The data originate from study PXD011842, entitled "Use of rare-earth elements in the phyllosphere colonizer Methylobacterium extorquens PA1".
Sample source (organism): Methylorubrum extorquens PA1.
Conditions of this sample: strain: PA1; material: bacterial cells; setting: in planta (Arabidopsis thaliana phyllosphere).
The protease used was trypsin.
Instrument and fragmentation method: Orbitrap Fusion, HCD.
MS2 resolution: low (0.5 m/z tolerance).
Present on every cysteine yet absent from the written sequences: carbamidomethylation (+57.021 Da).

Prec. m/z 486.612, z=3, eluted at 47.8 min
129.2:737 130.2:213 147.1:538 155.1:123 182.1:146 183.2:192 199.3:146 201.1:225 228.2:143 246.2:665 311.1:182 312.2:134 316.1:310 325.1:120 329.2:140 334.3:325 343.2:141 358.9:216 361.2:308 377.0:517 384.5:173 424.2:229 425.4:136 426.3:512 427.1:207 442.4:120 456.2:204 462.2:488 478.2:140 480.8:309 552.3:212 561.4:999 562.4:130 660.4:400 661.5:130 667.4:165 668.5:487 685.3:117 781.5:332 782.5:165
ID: QAELKDIVVTDVK
Est. probability: 99%
PTMs: none | Monoisotopic mass: 1456.8137 Da | Backbone bonds with an ion: 8 of 12 | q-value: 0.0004 | Protein: RNA polymerase sigma factor RpoD (rpoD, A0A2N9AYB8) | Protein positions: 298-310 | Taxon: Methylorubrum extorquens | Measured neutral mass: 1456.814 Da
Peaks accounted for: y1 = 147.1 | y2 = 246.2 | y3 = 361.2 | y4 = 462.2 | y5 = 561.4 | y6 = 660.4 | b3 = 329.2 | b6 = 685.3 | y2-H2O = 228.2 | b2-H2O = 182.1 | b3-H2O = 311.1 | b4-H2O = 424.2 | b5-H2O = 552.3 | b6-H2O²⁺ = 334.3 | b6²⁺ or y3-H2O = 343.2 | precursor-H2O³⁺ = 480.8 | y5 M+1 = 562.4 | y6 M+1 = 661.5